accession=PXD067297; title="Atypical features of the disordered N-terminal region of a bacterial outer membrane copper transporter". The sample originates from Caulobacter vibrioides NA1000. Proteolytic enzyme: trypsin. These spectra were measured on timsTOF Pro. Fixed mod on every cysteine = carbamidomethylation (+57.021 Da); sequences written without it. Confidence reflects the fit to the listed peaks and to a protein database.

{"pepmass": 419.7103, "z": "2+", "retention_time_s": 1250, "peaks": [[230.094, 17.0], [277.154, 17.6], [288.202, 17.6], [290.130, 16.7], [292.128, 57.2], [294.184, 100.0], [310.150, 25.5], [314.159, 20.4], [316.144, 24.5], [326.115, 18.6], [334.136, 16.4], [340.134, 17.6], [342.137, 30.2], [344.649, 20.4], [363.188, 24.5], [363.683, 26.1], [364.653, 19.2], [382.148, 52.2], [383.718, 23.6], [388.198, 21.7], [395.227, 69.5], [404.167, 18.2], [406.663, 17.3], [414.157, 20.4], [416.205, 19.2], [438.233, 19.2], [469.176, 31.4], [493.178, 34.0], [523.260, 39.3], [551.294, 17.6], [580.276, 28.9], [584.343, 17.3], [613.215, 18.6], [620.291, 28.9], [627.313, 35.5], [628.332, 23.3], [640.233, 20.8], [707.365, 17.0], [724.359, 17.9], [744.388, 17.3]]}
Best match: NPTMTFK (95%)
PTMs: none
Chemical formula: C37H59N9O11S
Error: +0.7 ppm
Protein: YceI-like domain protein (CCNA_02203, A0A0H3C990)
Protein's organism: Caulobacter vibrioides
Stretches of unproven order: T3-M4, F6-K7
Assignments:
y2 294.184
y3 395.227
y5 627.313
y5²⁺ 314.159
y6 724.359
y2-NH3 277.154